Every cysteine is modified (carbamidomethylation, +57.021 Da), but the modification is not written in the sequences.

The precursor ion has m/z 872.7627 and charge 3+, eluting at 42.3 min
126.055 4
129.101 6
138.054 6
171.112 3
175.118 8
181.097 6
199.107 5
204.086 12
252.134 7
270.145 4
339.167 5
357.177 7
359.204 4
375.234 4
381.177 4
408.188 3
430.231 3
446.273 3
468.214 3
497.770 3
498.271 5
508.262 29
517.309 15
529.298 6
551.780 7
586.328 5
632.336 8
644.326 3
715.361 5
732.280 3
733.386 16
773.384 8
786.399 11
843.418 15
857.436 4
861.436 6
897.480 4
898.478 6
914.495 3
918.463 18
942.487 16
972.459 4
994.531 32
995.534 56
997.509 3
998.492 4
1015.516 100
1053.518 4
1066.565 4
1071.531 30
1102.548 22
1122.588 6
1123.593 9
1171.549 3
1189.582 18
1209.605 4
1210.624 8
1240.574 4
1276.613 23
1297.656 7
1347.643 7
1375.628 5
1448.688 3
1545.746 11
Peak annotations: 175.118: y(1), 375.234: y(3), 446.273: y(4), 517.309: y(5), 632.336: y(6), 733.386: y(7), 861.436: y(8), 918.463: y(9), 1015.516: y(10), 508.262: y(10)²⁺, 1102.548: y(11), 551.780: y(11)²⁺, 1189.582: y(12), 1276.613: y(13), 1347.643: y(14), 1448.688: y(15), 1545.746: y(16), 773.384: y(16)²⁺, 430.231: b(4), 529.298: b(5), 644.326: b(6), 715.361: b(7), 786.399: b(8), 843.418: b(9), 942.487: b(10), 1071.531: b(11), 997.509: y(10)-H2O, 998.492: y(10)-NH3, 1053.518: b(11)-H2O, 914.495: a(10), 171.112: internal-PT-CO, 181.097: internal-PT-H2O, 199.107: internal-PT, 252.134: internal-PTA-H2O, 270.145: internal-PTA, 357.177: internal-VDAA
Best hit: VDSKVDAAGVEPTASSSPGQTDAATVR (confidence 99%)
Modified residues: none | Calculated monoisotopic mass: 2615.2675 Da | Precursor mass error: -0.5 ppm | Intensity explained: 67% | Bonds covered: 22 of 26 | Source protein: AT hook motif domain-containing protein (TGME49_278750, S8ESJ7) | Location: 138-164 | Protein's organism: Toxoplasma gondii | Order taken from the database: V1-K4, T25-V26

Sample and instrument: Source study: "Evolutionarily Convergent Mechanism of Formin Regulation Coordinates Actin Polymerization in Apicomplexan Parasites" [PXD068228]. The sample is from Toxoplasma gondii ME49. Recorded for this sample: strain: ME49; extract: in-gel tryptic digest. The proteins were cleaved with trypsin. Tandem mass spectra were obtained on Orbitrap Eclipse.